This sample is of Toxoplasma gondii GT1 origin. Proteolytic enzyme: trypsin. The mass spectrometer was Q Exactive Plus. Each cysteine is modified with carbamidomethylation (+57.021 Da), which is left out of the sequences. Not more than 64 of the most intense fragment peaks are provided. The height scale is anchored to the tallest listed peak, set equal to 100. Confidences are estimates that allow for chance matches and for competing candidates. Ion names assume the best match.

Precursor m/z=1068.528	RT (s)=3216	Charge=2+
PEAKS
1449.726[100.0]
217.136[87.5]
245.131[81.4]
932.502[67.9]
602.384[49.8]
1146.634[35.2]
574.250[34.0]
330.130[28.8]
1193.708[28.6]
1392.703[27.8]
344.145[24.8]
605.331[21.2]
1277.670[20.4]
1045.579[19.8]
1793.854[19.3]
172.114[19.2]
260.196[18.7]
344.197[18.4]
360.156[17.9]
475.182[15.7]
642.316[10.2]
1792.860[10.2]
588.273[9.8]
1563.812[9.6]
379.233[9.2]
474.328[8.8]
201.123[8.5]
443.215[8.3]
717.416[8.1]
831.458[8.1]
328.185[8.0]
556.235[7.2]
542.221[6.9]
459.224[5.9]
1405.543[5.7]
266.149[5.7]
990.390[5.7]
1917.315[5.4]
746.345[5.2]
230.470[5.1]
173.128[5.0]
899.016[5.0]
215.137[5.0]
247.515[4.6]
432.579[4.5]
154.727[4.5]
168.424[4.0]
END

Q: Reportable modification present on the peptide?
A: No modification to report.

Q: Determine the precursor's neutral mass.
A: 2135.041 Da, obtained as 2 × (m/z − 1.00728).

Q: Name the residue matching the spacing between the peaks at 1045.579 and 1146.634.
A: With a residue mass of 101.048, threonine (T) matches the gap of 101.055.

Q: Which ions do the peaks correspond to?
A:
215.137 → internal-TI
217.136 → a2
245.131 → b2
260.196 → y2
328.185 → internal-LVD
330.130 → internal-VDD
344.145 → internal-DDI
344.197 → b3
443.215 → internal-LVDD
459.224 → b4
474.328 → y4
556.235 → b5-H2O
574.250 → b5
602.384 → y6
717.416 → y7
831.458 → y8
932.502 → y9
1045.579 → y10
1146.634 → y11
1277.670 → y12
1392.703 → y13
1449.726 → y14
1792.860 → y17
1793.854 → y17 isotope

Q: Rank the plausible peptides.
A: MLVDDIGDMTITNDGATILK
How sure: near certain
Also possible: -